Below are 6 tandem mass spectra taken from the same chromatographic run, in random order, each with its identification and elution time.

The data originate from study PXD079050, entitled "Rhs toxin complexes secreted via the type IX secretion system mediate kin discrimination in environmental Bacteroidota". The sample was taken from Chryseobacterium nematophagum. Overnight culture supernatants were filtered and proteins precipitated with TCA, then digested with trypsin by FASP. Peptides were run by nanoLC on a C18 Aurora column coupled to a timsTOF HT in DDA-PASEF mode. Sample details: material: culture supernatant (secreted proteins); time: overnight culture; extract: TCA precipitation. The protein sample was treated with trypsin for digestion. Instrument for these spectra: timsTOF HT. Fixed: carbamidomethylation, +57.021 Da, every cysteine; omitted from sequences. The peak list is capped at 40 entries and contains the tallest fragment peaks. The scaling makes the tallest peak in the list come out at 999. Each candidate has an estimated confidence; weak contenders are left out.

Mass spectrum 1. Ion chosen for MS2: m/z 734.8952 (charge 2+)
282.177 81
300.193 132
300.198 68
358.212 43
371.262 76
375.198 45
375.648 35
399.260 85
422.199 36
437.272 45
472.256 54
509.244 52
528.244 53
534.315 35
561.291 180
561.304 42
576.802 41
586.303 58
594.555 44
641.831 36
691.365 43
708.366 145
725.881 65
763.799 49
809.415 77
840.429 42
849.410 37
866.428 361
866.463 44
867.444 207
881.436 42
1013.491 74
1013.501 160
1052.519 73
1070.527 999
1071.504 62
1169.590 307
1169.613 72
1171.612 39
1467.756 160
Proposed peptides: {"VSLVGFGTFSVAER": "99%"}
Fragment annotation:
282.177 81 b3-H2O
300.193 132 b3
300.198 68 unassigned
358.212 43 unassigned
371.262 76 a4
375.198 45 y3
375.648 35 unassigned
399.260 85 b4
422.199 36 unassigned
437.272 45 unassigned
472.256 54 unassigned
509.244 52 unassigned
528.244 53 unassigned
534.315 35 unassigned
561.291 180 unassigned
561.304 42 y5
576.802 41 unassigned
586.303 58 unassigned
594.555 44 unassigned
641.831 36 y12^2+
691.365 43 unassigned
708.366 145 y6
725.881 65 precursor-H2O^2+
763.799 49 unassigned
809.415 77 y7
840.429 42 unassigned
849.410 37 y8-NH3
866.428 361 y8
866.463 44 unassigned
867.444 207 unassigned
881.436 42 unassigned
1013.491 74 unassigned
1013.501 160 y9
1052.519 73 y10-H2O
1070.527 999 y10
1071.504 62 unassigned
1169.590 307 y11
1169.613 72 unassigned
1171.612 39 unassigned
1467.756 160 unassigned
tR = 2.8 min

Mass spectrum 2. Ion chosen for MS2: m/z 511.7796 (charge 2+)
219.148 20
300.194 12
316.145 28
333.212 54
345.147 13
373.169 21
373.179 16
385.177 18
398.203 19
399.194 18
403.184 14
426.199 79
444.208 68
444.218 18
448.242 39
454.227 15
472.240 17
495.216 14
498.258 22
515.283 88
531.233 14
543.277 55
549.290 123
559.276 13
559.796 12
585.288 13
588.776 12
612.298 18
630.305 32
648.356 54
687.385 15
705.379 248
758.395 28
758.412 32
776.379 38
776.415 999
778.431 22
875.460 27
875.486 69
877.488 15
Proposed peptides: {"FVAGVTDVSK": "99%"}
Fragment annotation:
219.148 20 a2
300.194 12 unassigned
316.145 28 unassigned
333.212 54 y3
345.147 13 unassigned
373.169 21 int. GVTD
373.179 16 unassigned
385.177 18 unassigned
398.203 19 unassigned
399.194 18 unassigned
403.184 14 int. TDVS
426.199 79 unassigned
444.208 68 unassigned
444.218 18 unassigned
448.242 39 y4
454.227 15 unassigned
472.240 17 unassigned
495.216 14 unassigned
498.258 22 unassigned
515.283 88 unassigned
531.233 14 unassigned
543.277 55 unassigned
549.290 123 y5
559.276 13 unassigned
559.796 12 unassigned
585.288 13 unassigned
588.776 12 unassigned
612.298 18 unassigned
630.305 32 unassigned
648.356 54 y6
687.385 15 unassigned
705.379 248 y7
758.395 28 unassigned
758.412 32 y8-H2O
776.379 38 unassigned
776.415 999 y8
778.431 22 unassigned
875.460 27 unassigned
875.486 69 y9
877.488 15 unassigned
tR = 28.2 min

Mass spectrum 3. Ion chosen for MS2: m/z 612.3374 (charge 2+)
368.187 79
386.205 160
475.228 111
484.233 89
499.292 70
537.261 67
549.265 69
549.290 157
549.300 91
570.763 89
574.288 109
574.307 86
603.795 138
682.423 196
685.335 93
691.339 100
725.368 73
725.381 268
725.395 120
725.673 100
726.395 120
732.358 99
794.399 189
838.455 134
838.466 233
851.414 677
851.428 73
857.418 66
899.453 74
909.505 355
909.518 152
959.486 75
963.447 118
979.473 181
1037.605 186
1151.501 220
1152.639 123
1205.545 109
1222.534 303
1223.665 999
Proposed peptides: {"ADKAIYSQTVK": "99%"}
Fragment annotation:
368.187 79 b4-H2O
386.205 160 b4
475.228 111 unassigned
484.233 89 unassigned
499.292 70 b5
537.261 67 unassigned
549.265 69 unassigned
549.290 157 unassigned
549.300 91 unassigned
570.763 89 unassigned
574.288 109 unassigned
574.307 86 unassigned
603.795 138 unassigned
682.423 196 unassigned
685.335 93 unassigned
691.339 100 unassigned
725.368 73 unassigned
725.381 268 y6
725.395 120 unassigned
725.673 100 unassigned
726.395 120 unassigned
732.358 99 b7-NH3
794.399 189 unassigned
838.455 134 unassigned
838.466 233 y7
851.414 677 unassigned
851.428 73 unassigned
857.418 66 unassigned
899.453 74 unassigned
909.505 355 y8
909.518 152 unassigned
959.486 75 unassigned
963.447 118 unassigned
979.473 181 unassigned
1037.605 186 y9
1151.501 220 unassigned
1152.639 123 y10
1205.545 109 unassigned
1222.534 303 unassigned
1223.665 999 precursor
tR = 20.2 min

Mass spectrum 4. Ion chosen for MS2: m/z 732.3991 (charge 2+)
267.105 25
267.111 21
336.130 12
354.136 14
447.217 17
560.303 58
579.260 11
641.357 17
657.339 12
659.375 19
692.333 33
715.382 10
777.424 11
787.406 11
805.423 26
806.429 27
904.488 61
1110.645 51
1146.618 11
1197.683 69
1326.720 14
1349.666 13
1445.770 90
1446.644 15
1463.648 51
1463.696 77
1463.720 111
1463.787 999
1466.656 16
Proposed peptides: {"HESPQLLVLENGK": "99%"}
Fragment annotation:
267.105 25 unassigned
267.111 21 b2
336.130 12 b3-H2O
354.136 14 b3
447.217 17 y4
560.303 58 y5
579.260 11 b5
641.357 17 y6-H2O
657.339 12 unassigned
659.375 19 y6
692.333 33 b6
715.382 10 unassigned
777.424 11 a7
787.406 11 b7-H2O
805.423 26 b7
806.429 27 b7 iso1
904.488 61 b8
1110.645 51 y10
1146.618 11 b10
1197.683 69 y11
1326.720 14 y12
1349.666 13 unassigned
1445.770 90 unassigned
1446.644 15 unassigned
1463.648 51 unassigned
1463.696 77 unassigned
1463.720 111 unassigned
1463.787 999 precursor
1466.656 16 unassigned
tR = 33.5 min

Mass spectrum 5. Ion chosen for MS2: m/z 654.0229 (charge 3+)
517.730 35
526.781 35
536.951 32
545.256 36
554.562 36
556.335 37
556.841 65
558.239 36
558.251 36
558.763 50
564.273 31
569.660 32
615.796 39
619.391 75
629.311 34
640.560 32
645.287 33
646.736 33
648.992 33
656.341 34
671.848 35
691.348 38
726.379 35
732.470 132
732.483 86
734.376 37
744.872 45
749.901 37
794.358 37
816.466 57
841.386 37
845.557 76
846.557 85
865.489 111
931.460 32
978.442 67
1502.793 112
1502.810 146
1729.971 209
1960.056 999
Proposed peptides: {"TEVKFEDEHLIFALLR": "99%"}
Fragment annotation:
517.730 35 unassigned
526.781 35 unassigned
536.951 32 unassigned
545.256 36 unassigned
554.562 36 unassigned
556.335 37 y9^2+
556.841 65 unassigned
558.239 36 unassigned
558.251 36 b9^2+
558.763 50 unassigned
564.273 31 unassigned
569.660 32 unassigned
615.796 39 unassigned
619.391 75 y5
629.311 34 unassigned
640.560 32 unassigned
645.287 33 unassigned
646.736 33 unassigned
648.992 33 unassigned
656.341 34 unassigned
671.848 35 unassigned
691.348 38 unassigned
726.379 35 unassigned
732.470 132 unassigned
732.483 86 y6
734.376 37 b6
744.872 45 b12^2+
749.901 37 unassigned
794.358 37 unassigned
816.466 57 unassigned
841.386 37 unassigned
845.557 76 y7
846.557 85 unassigned
865.489 111 y14^2+
931.460 32 unassigned
978.442 67 b8
1502.793 112 y12
1502.810 146 unassigned
1729.971 209 y14
1960.056 999 precursor
tR = 2.7 min

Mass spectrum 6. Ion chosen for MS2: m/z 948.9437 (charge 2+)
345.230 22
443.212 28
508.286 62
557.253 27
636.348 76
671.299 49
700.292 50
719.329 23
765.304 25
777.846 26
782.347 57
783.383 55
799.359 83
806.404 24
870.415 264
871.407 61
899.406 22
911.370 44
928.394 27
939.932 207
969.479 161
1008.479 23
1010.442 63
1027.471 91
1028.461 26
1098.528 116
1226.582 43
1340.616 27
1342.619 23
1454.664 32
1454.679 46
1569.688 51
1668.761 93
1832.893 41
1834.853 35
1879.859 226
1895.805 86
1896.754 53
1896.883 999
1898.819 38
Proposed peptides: {"IDVDNNQEVSM(+15.99)QYGIR": "99%"}
Fragment annotation:
345.230 22 y3
443.212 28 b4
508.286 62 y4
557.253 27 b5
636.348 76 y5
671.299 49 b6
700.292 50 unassigned
719.329 23 y12-NH3^2+
765.304 25 unassigned
777.846 26 unassigned
782.347 57 unassigned
783.383 55 y6
799.359 83 b7
806.404 24 unassigned
870.415 264 y7
871.407 61 unassigned
899.406 22 unassigned
911.370 44 b8-NH3
928.394 27 b8
939.932 207 precursor-H2O^2+
969.479 161 y8
1008.479 23 unassigned
1010.442 63 b9-NH3
1027.471 91 b9
1028.461 26 unassigned
1098.528 116 y9
1226.582 43 y10
1340.616 27 y11
1342.619 23 unassigned
1454.664 32 y12
1454.679 46 unassigned
1569.688 51 y13
1668.761 93 y14
1832.893 41 unassigned
1834.853 35 unassigned
1879.859 226 unassigned
1895.805 86 unassigned
1896.754 53 unassigned
1896.883 999 precursor
1898.819 38 unassigned
tR = 32.5 min